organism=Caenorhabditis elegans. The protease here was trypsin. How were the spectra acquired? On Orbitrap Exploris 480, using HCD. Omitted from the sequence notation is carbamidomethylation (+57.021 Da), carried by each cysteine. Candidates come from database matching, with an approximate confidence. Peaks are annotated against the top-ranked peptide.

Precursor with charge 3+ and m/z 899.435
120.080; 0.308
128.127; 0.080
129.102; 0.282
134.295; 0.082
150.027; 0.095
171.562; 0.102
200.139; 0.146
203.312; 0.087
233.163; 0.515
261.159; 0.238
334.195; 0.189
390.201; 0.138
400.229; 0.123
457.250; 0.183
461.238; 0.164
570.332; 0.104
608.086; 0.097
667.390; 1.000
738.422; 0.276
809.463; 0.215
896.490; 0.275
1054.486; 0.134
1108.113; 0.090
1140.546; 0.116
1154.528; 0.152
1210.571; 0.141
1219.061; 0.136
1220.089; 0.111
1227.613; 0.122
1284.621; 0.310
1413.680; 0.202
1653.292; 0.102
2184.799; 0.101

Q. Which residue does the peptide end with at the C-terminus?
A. R (arginine).

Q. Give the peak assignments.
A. 400.229 [y3 +PQR], 457.250 [y4 +G], 570.332 [y5 +L], 667.390 [y6 +P], 334.195 [y6++], 738.422 [y7 +A], 809.463 [y8 +A], 896.490 [y9 +S], 1140.546 [y11 +ED], 1227.613 [y12 +S], 1284.621 [y13 +G], 1413.680 [y14 +E], 1054.486 [y22++], 261.159 [b2 +FL], 390.201 [b3 +E], 461.238 [b4 +A], 1210.571 [y12-NH3], 233.163 [a2], 200.139 [internal AK], 120.080 [imm F]

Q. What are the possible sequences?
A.
  FLEAKPGDGPDGVEGSEDSAAPLGPQR | 99%

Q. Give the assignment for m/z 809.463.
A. The ion y8 accounts for m/z 809.463: the last 8 residues (AAPLGPQR), charge 1+.

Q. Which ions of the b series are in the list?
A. b2, b3 and b4.

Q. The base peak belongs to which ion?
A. m/z 667.390 is y6: the last 6 residues (PLGPQR), charge 1+.